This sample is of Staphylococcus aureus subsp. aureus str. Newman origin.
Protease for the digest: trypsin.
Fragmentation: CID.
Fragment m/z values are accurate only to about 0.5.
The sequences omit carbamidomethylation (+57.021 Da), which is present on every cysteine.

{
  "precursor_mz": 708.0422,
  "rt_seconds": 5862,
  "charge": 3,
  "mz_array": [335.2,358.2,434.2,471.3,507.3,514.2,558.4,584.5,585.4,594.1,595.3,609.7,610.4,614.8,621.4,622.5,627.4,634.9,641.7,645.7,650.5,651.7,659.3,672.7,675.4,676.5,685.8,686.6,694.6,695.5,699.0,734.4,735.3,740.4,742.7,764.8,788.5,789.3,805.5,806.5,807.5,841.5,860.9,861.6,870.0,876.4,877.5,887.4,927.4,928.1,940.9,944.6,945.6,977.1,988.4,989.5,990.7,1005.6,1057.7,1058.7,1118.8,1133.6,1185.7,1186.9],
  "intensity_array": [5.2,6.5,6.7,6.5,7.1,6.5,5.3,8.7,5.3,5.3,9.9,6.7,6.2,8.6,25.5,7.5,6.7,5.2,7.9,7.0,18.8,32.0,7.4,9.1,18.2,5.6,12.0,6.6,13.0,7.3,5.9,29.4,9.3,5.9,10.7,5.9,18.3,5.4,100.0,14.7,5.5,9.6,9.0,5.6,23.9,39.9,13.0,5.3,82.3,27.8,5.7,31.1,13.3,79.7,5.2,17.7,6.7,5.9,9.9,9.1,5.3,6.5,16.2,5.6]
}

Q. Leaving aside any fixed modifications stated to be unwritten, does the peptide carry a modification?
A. No, nothing to report.

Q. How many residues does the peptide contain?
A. 20 residues in total.

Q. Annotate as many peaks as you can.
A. [(507.3, "y4"), (621.4, "y5 +N"), (734.4, "y6 +L"), (805.5, "y7 +A"), (876.4, "y8 +A"), (989.5, "y9 +L"), (1005.6, "b10"), (1133.6, "b11 +Q"), (659.3, "b13 2+ +LA"), (558.4, "b11-H2O 2+"), (614.8, "b12-H2O 2+"), (650.5, "b13-H2O 2+"), (788.5, "y15 2+ or y7-NH3"), (622.5, "y5 13C"), (735.3, "y6 13C"), (806.5, "y7 13C"), (877.5, "y8 13C"), (990.7, "y9 13C")]

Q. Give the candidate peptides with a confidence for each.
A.
1) IKTGFGTGGWQLAALNICSK - 99%

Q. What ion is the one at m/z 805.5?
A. m/z 805.5 = y7; the last 7 residues (ALNICSK), charge 1+.

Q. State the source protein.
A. GMP reductase (guaC, A6QGN9), residues 178 to 197.

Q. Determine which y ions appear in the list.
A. y4, y5, y6, y7, y8 and y9.